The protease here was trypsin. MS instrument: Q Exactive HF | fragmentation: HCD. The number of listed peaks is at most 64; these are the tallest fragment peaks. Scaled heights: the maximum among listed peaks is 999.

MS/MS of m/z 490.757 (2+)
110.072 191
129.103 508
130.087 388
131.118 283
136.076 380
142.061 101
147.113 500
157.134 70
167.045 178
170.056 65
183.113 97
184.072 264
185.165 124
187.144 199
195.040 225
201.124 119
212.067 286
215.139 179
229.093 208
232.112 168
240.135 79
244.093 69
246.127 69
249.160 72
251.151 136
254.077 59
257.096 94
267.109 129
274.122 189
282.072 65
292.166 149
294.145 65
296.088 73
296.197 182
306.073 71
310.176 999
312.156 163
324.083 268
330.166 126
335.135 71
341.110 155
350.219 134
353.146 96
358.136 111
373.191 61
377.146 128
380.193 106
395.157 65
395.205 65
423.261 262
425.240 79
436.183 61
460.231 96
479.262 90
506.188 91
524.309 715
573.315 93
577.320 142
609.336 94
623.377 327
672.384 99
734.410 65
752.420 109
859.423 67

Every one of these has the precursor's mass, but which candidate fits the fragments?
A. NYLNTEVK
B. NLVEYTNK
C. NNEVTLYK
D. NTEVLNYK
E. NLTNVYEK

Candidate C, NNEVTLYK.

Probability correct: 99%
Peak annotations:
129.103  y1-H2O+
130.087  y1-NH3+
136.076  imm(Y)
147.113  y1+
183.113  int. VT-H2O
187.144  int. TL-CO
201.124  int. VT
212.067  b2-NH3+
215.139  int. TL
229.093  b2+
244.093  int. NE
292.166  y2-H2O+
310.176  y2+
312.156  int. EVT-H2O
330.166  int. EVT
341.110  b3-NH3+
358.136  b3+
423.261  y3+
524.309  y4+
623.377  y5+
734.410  y6-H2O+
752.420  y6+